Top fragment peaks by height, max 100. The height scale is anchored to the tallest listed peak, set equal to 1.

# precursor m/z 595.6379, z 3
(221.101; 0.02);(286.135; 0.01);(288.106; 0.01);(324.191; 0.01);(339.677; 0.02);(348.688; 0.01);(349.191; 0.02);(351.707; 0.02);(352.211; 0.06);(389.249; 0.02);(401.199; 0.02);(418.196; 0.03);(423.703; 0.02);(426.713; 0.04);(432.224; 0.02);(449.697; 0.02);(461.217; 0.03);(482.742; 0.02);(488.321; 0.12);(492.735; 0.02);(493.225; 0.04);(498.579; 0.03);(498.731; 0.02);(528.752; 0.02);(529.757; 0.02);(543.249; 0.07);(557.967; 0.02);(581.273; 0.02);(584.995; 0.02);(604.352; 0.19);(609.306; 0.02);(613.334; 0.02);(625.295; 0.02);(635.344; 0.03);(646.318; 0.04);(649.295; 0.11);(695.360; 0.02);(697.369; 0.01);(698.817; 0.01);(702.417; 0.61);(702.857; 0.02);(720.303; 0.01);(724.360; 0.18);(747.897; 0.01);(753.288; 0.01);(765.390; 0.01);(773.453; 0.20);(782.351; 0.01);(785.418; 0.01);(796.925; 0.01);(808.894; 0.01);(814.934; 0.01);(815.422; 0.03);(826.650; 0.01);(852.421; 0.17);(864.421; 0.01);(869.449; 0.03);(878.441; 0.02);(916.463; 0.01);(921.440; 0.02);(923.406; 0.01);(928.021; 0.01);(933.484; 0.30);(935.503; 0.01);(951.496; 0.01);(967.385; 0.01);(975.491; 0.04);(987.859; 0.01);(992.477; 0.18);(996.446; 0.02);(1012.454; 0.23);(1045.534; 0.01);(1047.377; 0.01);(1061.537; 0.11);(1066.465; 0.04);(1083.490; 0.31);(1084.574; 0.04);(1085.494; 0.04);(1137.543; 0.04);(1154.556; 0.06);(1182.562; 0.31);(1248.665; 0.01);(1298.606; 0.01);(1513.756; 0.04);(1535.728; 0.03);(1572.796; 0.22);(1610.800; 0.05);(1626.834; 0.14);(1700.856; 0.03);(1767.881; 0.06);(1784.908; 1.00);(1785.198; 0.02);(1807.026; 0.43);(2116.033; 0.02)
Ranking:
1. SALEHSVQC[+57.0215]AVDVK[+86.0368]R: 90%
Molecular formula: C74H125N23O26S
Intensity explained: 63%
Bonds covered: 12 of 14
Source protein: Catalase (Cat, P24270)
Residues the ladder does not order: S1-A2, H5-S6
Peaks accounted for:
y(2) 389.249
y(3) 488.321
y(5) 702.417
y(5)++ 351.707
y(6) 773.453
y(7) 933.484
y(8) 1061.537
y(12) 1513.756
y(13) 1626.834
b(4) 401.199
b(6) 625.295
b(7) 724.360
b(8) 852.421
b(8)++ 426.713
b(9) 1012.454
b(10) 1083.490
b(11) 1182.562
b(12)++ 649.295
b(13)++ 698.817
b(14) 1610.800
y(7)-NH3 916.463
b(8)-NH3++ 418.196
b(10)-NH3 1066.465
a(11) 1154.556
prec 1784.908

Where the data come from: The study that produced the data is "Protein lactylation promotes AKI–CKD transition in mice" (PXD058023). The specimen is from Mus musculus. The sample: material: kidney. Digested with trypsin. Spectrometer: timsTOF Pro. Processing: isotope clusters collapsed and converted to charge 1; other peaks left as measured.